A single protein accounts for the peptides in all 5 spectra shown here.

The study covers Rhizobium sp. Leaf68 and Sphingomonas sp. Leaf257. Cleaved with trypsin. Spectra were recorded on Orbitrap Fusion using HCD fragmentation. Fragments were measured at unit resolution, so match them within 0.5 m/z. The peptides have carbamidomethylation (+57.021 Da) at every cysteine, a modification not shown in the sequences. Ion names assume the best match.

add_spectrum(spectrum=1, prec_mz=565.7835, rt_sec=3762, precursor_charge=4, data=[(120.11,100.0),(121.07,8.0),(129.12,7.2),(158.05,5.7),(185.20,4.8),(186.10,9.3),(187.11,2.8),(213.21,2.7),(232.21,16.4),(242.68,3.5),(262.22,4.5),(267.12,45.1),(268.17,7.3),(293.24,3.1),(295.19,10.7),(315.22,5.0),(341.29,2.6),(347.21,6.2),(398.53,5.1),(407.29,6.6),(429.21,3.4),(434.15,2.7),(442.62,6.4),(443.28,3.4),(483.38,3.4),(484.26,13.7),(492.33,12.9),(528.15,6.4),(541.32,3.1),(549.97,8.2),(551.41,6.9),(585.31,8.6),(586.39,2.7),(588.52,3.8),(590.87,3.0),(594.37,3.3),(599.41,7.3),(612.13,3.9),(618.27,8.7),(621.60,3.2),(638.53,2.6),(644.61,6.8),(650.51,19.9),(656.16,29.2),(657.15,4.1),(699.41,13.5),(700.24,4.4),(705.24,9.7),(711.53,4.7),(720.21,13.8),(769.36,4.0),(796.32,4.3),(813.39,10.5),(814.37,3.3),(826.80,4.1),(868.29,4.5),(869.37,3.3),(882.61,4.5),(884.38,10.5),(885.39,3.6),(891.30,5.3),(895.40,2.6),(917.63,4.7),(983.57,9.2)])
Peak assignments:
y2+ +GR	232.21
y3+ +D	347.21
y4+ +H	484.26
y4++	242.68
y5+ +T	585.31
y6+ +N	699.41
y7+ +N	813.39
y8+ +A	884.38
y9++ +V	492.33
y10++ +D	549.97
y11++ +V	599.41
y13++ +KL	720.21
y17+++	618.27
b2+ +FF	295.19
a2+	267.12
y12++ or y18+++	656.16
b6-H2O+ or y19+++	705.24
y9+ or y18++	983.57
imm(F)	120.11
y5+ iso1	586.39
y6+ iso1	700.24
y7+ iso1	814.37
y8+ iso1	885.39
Peptide call: FFNAENVKLVDVANNTHDGR
Estimated confidence: 99%

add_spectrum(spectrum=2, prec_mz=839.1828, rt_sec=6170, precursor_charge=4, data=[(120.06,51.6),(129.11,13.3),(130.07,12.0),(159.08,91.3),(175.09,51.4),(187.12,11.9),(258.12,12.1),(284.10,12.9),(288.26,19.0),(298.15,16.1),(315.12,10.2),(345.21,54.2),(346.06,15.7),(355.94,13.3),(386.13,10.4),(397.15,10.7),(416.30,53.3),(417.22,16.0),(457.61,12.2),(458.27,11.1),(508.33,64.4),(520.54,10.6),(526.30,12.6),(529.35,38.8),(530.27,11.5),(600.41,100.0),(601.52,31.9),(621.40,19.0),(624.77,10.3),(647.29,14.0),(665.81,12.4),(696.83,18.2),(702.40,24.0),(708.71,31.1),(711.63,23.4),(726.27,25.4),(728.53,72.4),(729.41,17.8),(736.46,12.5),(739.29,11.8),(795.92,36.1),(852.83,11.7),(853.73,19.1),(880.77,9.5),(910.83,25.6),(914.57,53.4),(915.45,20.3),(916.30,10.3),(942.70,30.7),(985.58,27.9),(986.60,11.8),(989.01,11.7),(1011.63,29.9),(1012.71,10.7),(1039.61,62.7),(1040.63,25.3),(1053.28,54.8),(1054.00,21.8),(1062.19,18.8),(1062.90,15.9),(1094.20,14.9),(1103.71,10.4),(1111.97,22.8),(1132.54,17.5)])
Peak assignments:
y1+ +R	175.09
y2+ +I	288.26
y3+ +G	345.21
y4+ +A	416.30
y5+ +L	529.35
y6+ +A	600.41
y7+ +Q	728.53
y8+ +W	914.57
y9+ +A	985.58
y10+ +F	1132.54
b6+	647.29
b12++	665.81
b14++ +FL	795.92
b15++ +N	852.83
b16++ +D	910.83
b18++ +SD	1011.63
b19++ +T	1062.19
b19+++	708.71
b25+++	942.70
b19-H2O++	1053.28
imm(F)	120.06
imm(W)	159.08
y4+ iso1	417.22
y5+ iso1	530.27
y6+ iso1	601.52
y7+ iso1	729.41
y8+ iso1	915.45
y9+ iso1	986.60
Peptide call: VKANYALNNRADFLNDSDTVFAWQALAGIR
Estimated confidence: 99%

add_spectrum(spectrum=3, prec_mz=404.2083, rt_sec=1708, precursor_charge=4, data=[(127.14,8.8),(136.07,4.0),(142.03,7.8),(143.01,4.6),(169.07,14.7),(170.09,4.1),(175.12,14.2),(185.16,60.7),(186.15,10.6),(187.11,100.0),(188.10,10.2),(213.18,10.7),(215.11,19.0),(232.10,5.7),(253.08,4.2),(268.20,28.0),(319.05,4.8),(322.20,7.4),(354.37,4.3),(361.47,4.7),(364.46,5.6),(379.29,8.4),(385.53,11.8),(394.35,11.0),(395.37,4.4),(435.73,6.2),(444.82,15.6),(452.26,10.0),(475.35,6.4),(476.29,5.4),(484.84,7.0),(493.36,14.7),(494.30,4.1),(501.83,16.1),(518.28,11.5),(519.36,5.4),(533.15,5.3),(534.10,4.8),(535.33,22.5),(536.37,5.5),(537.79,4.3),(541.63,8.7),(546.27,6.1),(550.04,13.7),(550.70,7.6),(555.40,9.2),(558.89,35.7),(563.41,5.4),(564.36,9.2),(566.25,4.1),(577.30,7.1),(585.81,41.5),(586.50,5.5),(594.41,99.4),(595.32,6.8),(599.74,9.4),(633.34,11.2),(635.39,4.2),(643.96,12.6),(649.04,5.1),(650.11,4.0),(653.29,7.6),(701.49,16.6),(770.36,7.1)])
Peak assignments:
y1+ +R	175.12
y2+ +F	322.20
y4+ +GR	535.33
y4++	268.20
y6++ +HD	394.35
y7++ +T	444.82
y8++ +N	501.83
y9++ +N	558.89
y10++ +A	594.41
y11++ +V	643.96
y12++ +D	701.49
b2+ +LV	213.18
y4-NH3+	518.28
y5-NH3+	633.34
y6-NH3+	770.36
a2+	185.16
y4+ iso1	536.37
Peptide call: LVDVANNTHDGRFR
Estimated confidence: 99%

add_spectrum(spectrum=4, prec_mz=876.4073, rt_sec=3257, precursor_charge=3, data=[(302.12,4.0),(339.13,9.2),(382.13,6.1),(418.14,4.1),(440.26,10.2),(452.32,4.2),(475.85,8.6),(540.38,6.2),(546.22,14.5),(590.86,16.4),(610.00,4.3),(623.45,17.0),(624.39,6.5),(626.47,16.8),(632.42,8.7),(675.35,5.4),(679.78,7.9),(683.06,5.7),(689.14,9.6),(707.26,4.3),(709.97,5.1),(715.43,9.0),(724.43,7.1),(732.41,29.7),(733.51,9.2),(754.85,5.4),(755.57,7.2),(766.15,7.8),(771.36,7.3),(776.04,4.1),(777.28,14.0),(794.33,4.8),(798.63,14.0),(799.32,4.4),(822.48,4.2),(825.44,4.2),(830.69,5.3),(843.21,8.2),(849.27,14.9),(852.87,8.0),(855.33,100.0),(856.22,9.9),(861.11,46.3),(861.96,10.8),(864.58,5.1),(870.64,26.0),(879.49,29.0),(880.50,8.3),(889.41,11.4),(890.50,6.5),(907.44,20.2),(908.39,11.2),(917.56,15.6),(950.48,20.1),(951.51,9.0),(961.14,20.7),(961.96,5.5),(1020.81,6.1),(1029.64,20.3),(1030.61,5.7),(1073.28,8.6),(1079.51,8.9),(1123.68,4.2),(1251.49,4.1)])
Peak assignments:
y3+ +RDK	418.14
y4+ +Q	546.22
y5+ +E	675.35
y6+ +G	732.41
y7+ +F	879.49
y7++	440.26
y8+ +A	950.48
y8++	475.85
y9+ +E	1079.51
y9++	540.38
y10++ +T	590.86
y11+ +A	1251.49
y11++	626.47
y12++ +I	683.06
y14++ +GS	754.85
y16++ +PD	861.11
y17++ +I	917.56
y18++ +S	961.14
y19++ +H	1029.64
y20++ +S	1073.28
y21++ +T	1123.68
y22+++ +M[Oxidation]	798.63
b3+ +AYM[Oxidation]	382.13
b6+ +TSH	707.26
b7+ +S	794.33
b8+ +I	907.44
b12++	632.42
b13++ +I	689.14
b14++ +A	724.43
b8-H2O+	889.41
b12-H2O++	623.45
b14-H2O++ or y6-NH3+	715.43
precursor-H2O+++	870.64
y6+ iso1	733.51
y7+ iso1	880.50
b8-H2O+ iso1	890.50
b8+ iso1	908.39
y8+ iso1	951.51
Peptide call: AYM[Oxidation]TSHSIPDGSIATEAFGEQRDK
Estimated confidence: 99%

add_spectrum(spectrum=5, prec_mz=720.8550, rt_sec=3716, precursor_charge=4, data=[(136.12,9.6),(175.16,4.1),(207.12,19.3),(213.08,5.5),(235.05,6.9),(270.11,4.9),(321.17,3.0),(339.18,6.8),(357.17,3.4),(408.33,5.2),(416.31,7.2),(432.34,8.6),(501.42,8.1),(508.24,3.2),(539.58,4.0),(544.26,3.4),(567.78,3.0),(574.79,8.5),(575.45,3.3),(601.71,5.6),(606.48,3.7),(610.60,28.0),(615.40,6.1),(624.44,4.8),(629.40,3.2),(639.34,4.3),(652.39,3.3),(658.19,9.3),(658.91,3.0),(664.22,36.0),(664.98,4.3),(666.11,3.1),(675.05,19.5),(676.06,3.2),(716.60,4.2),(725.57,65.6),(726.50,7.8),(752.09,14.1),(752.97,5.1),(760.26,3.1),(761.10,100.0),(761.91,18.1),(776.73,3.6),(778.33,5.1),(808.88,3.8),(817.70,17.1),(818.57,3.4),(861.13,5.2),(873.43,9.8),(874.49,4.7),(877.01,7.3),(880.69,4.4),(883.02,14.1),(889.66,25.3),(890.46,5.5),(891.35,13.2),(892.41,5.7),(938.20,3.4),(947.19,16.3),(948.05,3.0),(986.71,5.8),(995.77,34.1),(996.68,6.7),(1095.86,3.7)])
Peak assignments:
y1+ +R	175.16
y3+ +KL	416.31
y8++	501.42
y9++ +F	574.79
y10++ +A	610.60
y11++ +E	675.05
y12++ +T	725.57
y13++ +A	761.10
y14++ +I	817.70
y15++ +S	861.13
y16++ +G	889.66
y17++ +D	947.19
y18++ +P	995.77
y18+++	664.22
y24+++	883.02
b2+ +AY	235.05
b7+	778.33
b8+ +I	891.35
y2-H2O+	270.11
y13-H2O++	752.09
y18-H2O+++	658.19
b7-H2O+	760.26
b8-H2O+	873.43
a2+	207.12
imm(Y)	136.12
b8-H2O+ iso1	874.49
b8+ iso1	892.41
Peptide call: AYMTSHSIPDGSIATEAFGEQRDKLR
Estimated confidence: 99%

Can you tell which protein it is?
OmpA family protein (N4G62_03365, A0ABU5LM94, Sphingomonas sanguinis).

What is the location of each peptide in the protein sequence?
VKANYALNNRADFLNDSDTVFAWQALAGIR (148-177), FFNAENVKLVDVANNTHDGR (192-211), LVDVANNTHDGRFR (200-213), AYMTSHSIPDGSIATEAFGEQRDK (325-348), AYMTSHSIPDGSIATEAFGEQRDKLR (325-350).

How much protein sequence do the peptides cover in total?
78 out of 375 residues (21%).